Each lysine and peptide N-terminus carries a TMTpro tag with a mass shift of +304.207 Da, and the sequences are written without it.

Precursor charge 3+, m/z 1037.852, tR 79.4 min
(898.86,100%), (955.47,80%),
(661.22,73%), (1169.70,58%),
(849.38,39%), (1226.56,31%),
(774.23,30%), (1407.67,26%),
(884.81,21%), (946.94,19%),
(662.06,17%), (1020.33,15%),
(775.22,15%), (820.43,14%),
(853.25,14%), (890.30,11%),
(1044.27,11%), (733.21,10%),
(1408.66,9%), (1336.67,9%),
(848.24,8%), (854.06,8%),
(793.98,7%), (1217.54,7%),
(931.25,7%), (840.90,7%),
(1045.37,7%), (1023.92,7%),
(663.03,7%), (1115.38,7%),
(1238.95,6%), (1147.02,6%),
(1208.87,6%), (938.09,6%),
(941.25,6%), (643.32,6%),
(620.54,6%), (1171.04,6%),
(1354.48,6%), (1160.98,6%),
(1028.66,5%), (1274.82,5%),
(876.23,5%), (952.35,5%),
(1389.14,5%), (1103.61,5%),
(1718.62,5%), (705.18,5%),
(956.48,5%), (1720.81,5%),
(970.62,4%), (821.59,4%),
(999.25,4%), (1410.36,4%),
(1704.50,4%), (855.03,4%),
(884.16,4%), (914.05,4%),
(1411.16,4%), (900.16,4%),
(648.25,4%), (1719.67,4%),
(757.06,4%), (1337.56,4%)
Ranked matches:
#1 ITTLSPM[+15.9949]GSGAAPSEESSSQVLPSSSQR: 90%
Modified residues: oxidation on M7
Calculated monoisotopic mass: 3110.5362 Da
Matched intensity: 39%
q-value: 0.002
Protein's organism: Homo sapiens
Neutral mass: 3110.534 Da
Order not shown by the fragments: I1-S5, P6-S9, G10-A11, P13-E15, E16-V21, P23-R28
Marked peaks:
(898.86,100%) unknown, (955.47,80%) unknown,
(661.22,73%) y6, (1169.70,58%) b21(2+),
(849.38,39%) unknown, (1226.56,31%) b22(2+),
(774.23,30%) y7, (1407.67,26%) b12,
(884.81,21%) unknown, (946.94,19%) unknown,
(662.06,17%) y6 isotope, (1020.33,15%) unknown,
(775.22,15%) y7 isotope, (820.43,14%) b5,
(853.25,14%) y16(2+), (890.30,11%) unknown,
(1044.27,11%) unknown, (733.21,10%) unknown,
(1408.66,9%) b12 isotope, (1336.67,9%) b11,
(848.24,8%) unknown, (854.06,8%) unknown,
(793.98,7%) unknown, (1217.54,7%) unknown,
(931.25,7%) unknown, (840.90,7%) unknown,
(1045.37,7%) unknown, (1023.92,7%) unknown,
(663.03,7%) unknown, (1115.38,7%) unknown,
(1238.95,6%) unknown, (1147.02,6%) unknown,
(1208.87,6%) unknown, (938.09,6%) unknown,
(941.25,6%) unknown, (643.32,6%) y6-H2O,
(620.54,6%) unknown, (1171.04,6%) unknown,
(1354.48,6%) unknown, (1160.98,6%) unknown,
(1028.66,5%) unknown, (1274.82,5%) unknown,
(876.23,5%) unknown, (952.35,5%) y19(2+),
(1389.14,5%) unknown, (1103.61,5%) b8-H2O,
(1718.62,5%) unknown, (705.18,5%) unknown,
(956.48,5%) unknown, (1720.81,5%) b15,
(970.62,4%) unknown, (821.59,4%) b5 isotope,
(999.25,4%) unknown, (1410.36,4%) unknown,
(1704.50,4%) unknown, (855.03,4%) unknown,
(884.16,4%) unknown, (914.05,4%) unknown,
(1411.16,4%) unknown, (900.16,4%) unknown,
(648.25,4%) unknown, (1719.67,4%) unknown,
(757.06,4%) unknown, (1337.56,4%) b11 isotope

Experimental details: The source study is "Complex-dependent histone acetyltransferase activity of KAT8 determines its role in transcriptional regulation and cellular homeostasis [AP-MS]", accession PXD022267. This sample is of Homo sapiens origin. Digest: trypsin. Run on Orbitrap Fusion Lumos, fragmented with CID. Fragment masses are of low resolution, good to about 0.5 m/z.